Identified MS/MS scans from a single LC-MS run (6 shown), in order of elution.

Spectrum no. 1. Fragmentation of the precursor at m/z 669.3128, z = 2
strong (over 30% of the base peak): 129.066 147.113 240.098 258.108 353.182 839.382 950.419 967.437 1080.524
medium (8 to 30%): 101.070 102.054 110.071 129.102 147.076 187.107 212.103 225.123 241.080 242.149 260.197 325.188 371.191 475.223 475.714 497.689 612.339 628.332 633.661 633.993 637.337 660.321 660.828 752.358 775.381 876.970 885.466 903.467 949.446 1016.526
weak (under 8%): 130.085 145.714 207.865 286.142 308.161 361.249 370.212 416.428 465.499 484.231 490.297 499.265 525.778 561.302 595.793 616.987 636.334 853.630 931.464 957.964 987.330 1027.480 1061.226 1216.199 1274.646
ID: EQLQSDM[+15.9949]ETLK
Est. probability: 99%
Calculated monoisotopic mass: 1336.6180 Da; Bond coverage: 7 of 10; Organism: Homo sapiens; Stretches of unproven order: E1-Q2, D6-E8
Annotated peaks:
Q immonium	101.070
a1	102.054
y1-H2O	129.102
y1-NH3	130.085
y1	147.113
b2-H2O	240.098
b2-NH3	241.080
int. QL	242.149
b2	258.108
y2	260.197
b3-H2O	353.182
y3	361.249
b3	371.191
y8-H2O 2+	475.223
y8-NH3 2+	475.714
y8 2+	484.231
y10-H2O 2+	595.793
p-H2O 2+	660.321
p-H2O 2+ isotope	660.828
y6	752.358
y7-CH4SO	775.381
y7	839.382
y8-H2O	949.446
y8-NH3	950.419
y8	967.437
y9-CH4SO	1016.526
y9	1080.524

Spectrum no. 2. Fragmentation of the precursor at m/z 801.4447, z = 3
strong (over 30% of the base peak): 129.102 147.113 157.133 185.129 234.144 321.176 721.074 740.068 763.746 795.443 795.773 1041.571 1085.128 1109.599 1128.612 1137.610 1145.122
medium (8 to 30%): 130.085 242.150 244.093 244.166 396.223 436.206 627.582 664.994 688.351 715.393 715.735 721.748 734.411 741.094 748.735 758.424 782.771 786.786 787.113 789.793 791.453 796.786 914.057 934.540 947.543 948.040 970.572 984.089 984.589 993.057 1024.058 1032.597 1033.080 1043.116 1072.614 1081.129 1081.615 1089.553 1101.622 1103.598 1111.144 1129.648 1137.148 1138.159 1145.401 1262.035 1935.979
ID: IAGPGLGSGVRARVLQSFTVDSSK
Est. probability: 90%
Calculated monoisotopic mass: 2401.3078 Da; Bond coverage: 9 of 23; Organism: Homo sapiens; Stretches of unproven order: P4-G5, L6-T19
Annotated peaks:
y1-H2O	129.102
y1-NH3	130.085
y1	147.113
a2	157.133
b2	185.129
y2	234.144
b3	242.150
y3	321.176
b5	396.223
y4	436.206
y22 3+	740.068
y23 3+	763.746
b10-H2O	791.453
p-H2O 3+	795.443
p-NH3 3+	795.773
b19 2+	934.540
b11-H2O	947.543
y20-NH3 2+	1024.058
b21-NH3 2+	1033.080
b21 2+	1041.571
y22 2+	1109.599
b23 2+	1128.612
y23 2+	1145.122

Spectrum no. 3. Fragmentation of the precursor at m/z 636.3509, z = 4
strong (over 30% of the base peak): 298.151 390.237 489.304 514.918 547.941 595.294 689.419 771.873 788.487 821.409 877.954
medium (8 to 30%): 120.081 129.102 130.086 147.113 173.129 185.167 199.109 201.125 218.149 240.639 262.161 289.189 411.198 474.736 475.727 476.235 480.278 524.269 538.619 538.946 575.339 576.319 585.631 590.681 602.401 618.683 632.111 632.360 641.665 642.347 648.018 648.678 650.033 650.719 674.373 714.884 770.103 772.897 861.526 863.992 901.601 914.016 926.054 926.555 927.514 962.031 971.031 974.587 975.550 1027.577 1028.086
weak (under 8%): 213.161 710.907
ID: VRSHDPEEAIRHDVIVSIVTAAK
Est. probability: 99%
Calculated monoisotopic mass: 2541.3663 Da; Bond coverage: 12 of 22; Organism: Homo sapiens; Stretches of unproven order: V1-H4, P6-E7, E8-D13, S17-I18
Annotated peaks:
y1-H2O	129.102
y1-NH3	130.086
y1	147.113
int. VI-CO	185.167
y2-NH3	201.125
int. VI	213.161
y2	218.149
b4 2+	240.639
y3	289.189
b5 2+	298.151
y4	390.237
b7 2+	411.198
y5	489.304
b13 3+	514.918
b14 3+	547.941
b15 3+	585.631
b5	595.294
y18 3+	650.033
y7	689.419
b13 2+	771.873
y8	788.487
b14 2+	821.409
b15 2+	877.954

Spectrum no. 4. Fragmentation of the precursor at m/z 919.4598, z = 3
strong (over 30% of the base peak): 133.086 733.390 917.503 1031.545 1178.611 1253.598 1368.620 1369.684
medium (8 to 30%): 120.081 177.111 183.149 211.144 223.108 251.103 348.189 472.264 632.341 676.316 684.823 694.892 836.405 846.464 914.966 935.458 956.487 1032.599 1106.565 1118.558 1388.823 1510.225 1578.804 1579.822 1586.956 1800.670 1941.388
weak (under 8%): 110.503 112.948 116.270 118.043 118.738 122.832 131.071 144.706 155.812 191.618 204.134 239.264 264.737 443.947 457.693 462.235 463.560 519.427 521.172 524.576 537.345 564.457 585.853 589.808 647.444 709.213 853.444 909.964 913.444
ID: SYAQRTEVNGFDPLFNAITGLNGSGK
Est. probability: 99%
Calculated monoisotopic mass: 2755.3566 Da; Bond coverage: 14 of 25; Organism: Homo sapiens; Stretches of unproven order: S1-Y2, A3-E7, N9-F11, P13-L14, G20-L21, G23-S24, G25-K26
Annotated peaks:
F immonium	120.081
int. PL-CO	183.149
y2	204.134
int. PL	211.144
a2	223.108
b2	251.103
y4	348.189
y5	462.235
y12 2+	589.808
y7	632.341
b12 2+	684.823
y14 2+	694.892
y8	733.390
b7	836.405
y9	846.464
p-H2O 3+	913.444
y10	917.503
b8	935.458
y11	1031.545
y12	1178.611
b11	1253.598
b12	1368.620

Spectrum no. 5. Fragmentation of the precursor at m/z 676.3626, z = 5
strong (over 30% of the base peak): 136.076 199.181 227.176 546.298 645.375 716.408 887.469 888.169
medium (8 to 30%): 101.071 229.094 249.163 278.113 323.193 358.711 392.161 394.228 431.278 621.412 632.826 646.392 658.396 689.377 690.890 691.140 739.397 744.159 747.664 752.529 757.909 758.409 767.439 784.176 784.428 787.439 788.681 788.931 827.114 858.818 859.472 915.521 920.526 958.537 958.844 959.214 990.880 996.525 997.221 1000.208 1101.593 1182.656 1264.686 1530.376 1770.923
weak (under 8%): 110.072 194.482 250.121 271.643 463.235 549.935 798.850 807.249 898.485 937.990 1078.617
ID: LLYNNVSNFGRLASTLVHLGEYQAAVDGARK with an M+1 precursor
Est. probability: 85%
Alternative assignments: none of these (15%)
Calculated monoisotopic mass: 3375.7688 Da; Bond coverage: 12 of 30; Organism: Homo sapiens; Stretches of unproven order: N4-V6, S7-V17, G20-Y22, G28-K31
Annotated peaks:
Q immonium	101.071
H immonium	110.072
Y immonium	136.076
a2	199.181
b2	227.176
int. NN	229.094
int. YN-CO	250.121
int. YN	278.113
y6 2+	323.193
y7 2+	358.711
int. YNN	392.161
y8 2+	394.228
y4	431.278
y5	546.298
y12 2+	632.826
y6	645.375
y13 2+	689.377
y7	716.408
y14 2+	757.909
y14 2+ isotope	758.409
y8	787.439
y25 3+	887.469
y9-NH3	898.485
y9	915.521
y28 3+	996.525

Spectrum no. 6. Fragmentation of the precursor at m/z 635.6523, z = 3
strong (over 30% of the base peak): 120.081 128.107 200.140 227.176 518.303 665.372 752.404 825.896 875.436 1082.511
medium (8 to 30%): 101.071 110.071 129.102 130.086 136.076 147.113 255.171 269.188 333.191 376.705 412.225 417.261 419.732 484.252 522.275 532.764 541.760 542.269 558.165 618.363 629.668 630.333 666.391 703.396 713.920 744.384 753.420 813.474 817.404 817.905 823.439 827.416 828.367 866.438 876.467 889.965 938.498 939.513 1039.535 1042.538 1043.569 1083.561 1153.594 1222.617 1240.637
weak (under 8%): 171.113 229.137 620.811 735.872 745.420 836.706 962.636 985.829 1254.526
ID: [+42.0106]-LVYREYTDASFTNRK
Est. probability: 99%
Calculated monoisotopic mass: 1903.9428 Da; Bond coverage: 10 of 14; Organism: Homo sapiens; Stretches of unproven order: Y3-Y6, N13-R14
Annotated peaks:
F immonium	120.081
a1	128.107
y1-H2O	129.102
y1-NH3	130.086
Y immonium	136.076
y1	147.113
a2	227.176
b2	255.171
y5 2+	333.191
y6 2+	376.705
y7 2+	412.225
y3	417.261
b7 2+	484.252
y4	518.303
b8-H2O 2+	532.764
b8 2+	541.760
y5	665.372
y6	752.404
y7	823.439
y13 2+	825.896
b6	866.438
y14 2+	875.436
b8	1082.511

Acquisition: The sample was prepared from Homo sapiens. Cleaved with trypsin. The method of fragmentation was HCD.